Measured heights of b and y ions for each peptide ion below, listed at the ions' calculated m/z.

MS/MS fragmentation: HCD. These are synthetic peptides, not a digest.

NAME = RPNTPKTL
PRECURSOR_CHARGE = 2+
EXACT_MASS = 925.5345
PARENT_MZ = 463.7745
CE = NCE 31
    Peak m/z          int          Ion
     132.102          170           y1
     233.150          480           y2
     235.130           20        b4^2+
     254.161           80           b2
     347.703           60        b6^2+
     368.204           80           b3
     398.227          639        b7^2+
     458.297           30           y4
     469.252          749           b4
     566.305           50           b5
     694.399          999           b6
     795.447           40           b7

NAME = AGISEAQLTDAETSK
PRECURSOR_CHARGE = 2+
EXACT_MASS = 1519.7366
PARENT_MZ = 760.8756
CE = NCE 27
    Peak m/z          int          Ion
     147.113           40           y1
     234.145           90           y2
     242.150          230           b3
     329.182          190           b4
     335.193          200           y3
     458.225          180           b5
     464.235          130           y4
     496.748           20        y9^2+
     529.262          260           b6
     532.267           50       y10^2+
     535.272          190           y5
     596.788           10       y11^2+
     640.304          200       y12^2+
     650.299          310           y6
     657.320          210           b7
     696.846           90       y13^2+
     725.357           40       y14^2+
     751.347          909           y7
     770.404          160           b8
     864.431          859           y8
     871.452           40           b9
     986.479           30          b10
     992.490          709           y9
    1057.516           30          b11
    1063.527          999          y10
    1186.559           40          b12
    1192.569          440          y11
    1279.601          659          y12
    1287.606           20          b13

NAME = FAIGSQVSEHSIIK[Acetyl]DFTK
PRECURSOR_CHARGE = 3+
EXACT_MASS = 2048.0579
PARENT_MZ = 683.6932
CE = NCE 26
    Peak m/z          int          Ion
     147.113           30           y1
     219.113          240           b2
     248.160           20           y2
     332.197           30           b3
     389.218           20           b4
     395.229           20           y3
     510.256           10           y4
     673.851           60       y11^2+
     680.361           30           y5
     723.385           90       y12^2+
     787.415           40       y13^2+
     793.445           50           y6
     830.931          190       y14^2+
     859.441          999       y15^2+
     915.983          779       y16^2+
     951.502          190       y17^2+
     951.983           70       b17^2+
     993.562           30           y8
    1130.620           30           y9
    1346.695           30          y11

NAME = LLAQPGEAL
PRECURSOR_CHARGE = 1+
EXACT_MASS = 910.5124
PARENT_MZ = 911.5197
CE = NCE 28
    Peak m/z          int          Ion
     227.175          100           b2
     298.213           50           b3
     389.203           10           y4
     426.271           60           b4
     486.256          999           y5
     580.345           10           b6
     614.314           40           y6
     709.388           50           b7
     780.425           40           b8

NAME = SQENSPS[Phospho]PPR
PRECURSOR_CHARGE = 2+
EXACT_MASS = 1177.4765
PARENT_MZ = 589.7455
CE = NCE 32
    Peak m/z          int          Ion
     175.119          539           y1
     216.098          999           b2
     272.172           60           y2
     317.141          110        y5^2+
     345.140          290           b3
     369.224          909           y3
     459.183           60           b4
     546.215          150           b5
     633.276          390           y5
     720.308          230           y6
     834.351          450           y7
     963.393          490           y8
    1091.452          120           y9

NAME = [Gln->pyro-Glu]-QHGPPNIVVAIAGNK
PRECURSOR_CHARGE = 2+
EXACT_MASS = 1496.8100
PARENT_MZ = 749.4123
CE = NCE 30
    Peak m/z          int          Ion
     147.113          410           y1
     249.098          659           b2
     261.156          170           y2
     306.120          529           b3
     318.177          250           y3
     389.214          470           y4
     403.172          250           b4
     498.767           80       b10^2+
     502.298          130           y5
     548.330          100       y11^2+
     573.336          270           y6
     596.856          999       y12^2+
     614.268          470           b6
     625.367          160       y13^2+
     672.404          210           y7
     727.352          400           b7
     771.472          360           y8
     826.421          260           b8
     884.556          140           y9
     925.489          260           b9
     996.526          230          b10
    1095.652          310          y11
    1109.610          130          b11
    1180.647           80          b12
    1192.705          190          y12
    1249.726          230          y13

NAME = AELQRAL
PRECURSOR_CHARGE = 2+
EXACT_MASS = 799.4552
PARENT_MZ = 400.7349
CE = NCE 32
    Peak m/z          int          Ion
     132.102           40           y1
     201.087          290           b2
     203.139           20           y2
     300.695           20        y5^2+
     359.240          140           y3
     487.299          559           y4
     598.331           30           b5
     600.383          999           y5
     729.425          150           y6

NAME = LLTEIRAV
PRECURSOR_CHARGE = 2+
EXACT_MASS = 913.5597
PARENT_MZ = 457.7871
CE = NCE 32
    Peak m/z          int          Ion
     118.086           30           y1
     227.175          110           b2
     345.224           40           y3
     458.309          589           y4
     587.351          150           y5
     688.399          999           y6
     801.483          180           y7

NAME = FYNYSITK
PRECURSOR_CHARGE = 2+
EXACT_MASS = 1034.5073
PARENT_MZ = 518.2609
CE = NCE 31
    Peak m/z          int          Ion
     147.113           80           y1
     248.160          300           y2
     311.139          140           b2
     361.245           80           y3
     425.182           50           b3
     444.727           20        y7^2+
     448.277          190           y4
     611.340          250           y5
     725.383          999           y6
     888.446          460           y7

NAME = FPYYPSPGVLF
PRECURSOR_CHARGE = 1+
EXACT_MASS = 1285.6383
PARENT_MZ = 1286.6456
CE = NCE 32
    Peak m/z          int          Ion
     245.128          190           b2
     279.170           50           y2
     408.192          350           b3
     532.313          999           y5
     571.255          290           b4
     619.345           70           y6
     668.308           50           b5
     716.398          470           y7
     755.340          160           b6
     879.461          190           y8
     909.414           30           b8
    1008.483          100           b9
    1121.567           60          b10
    1139.577           30          y10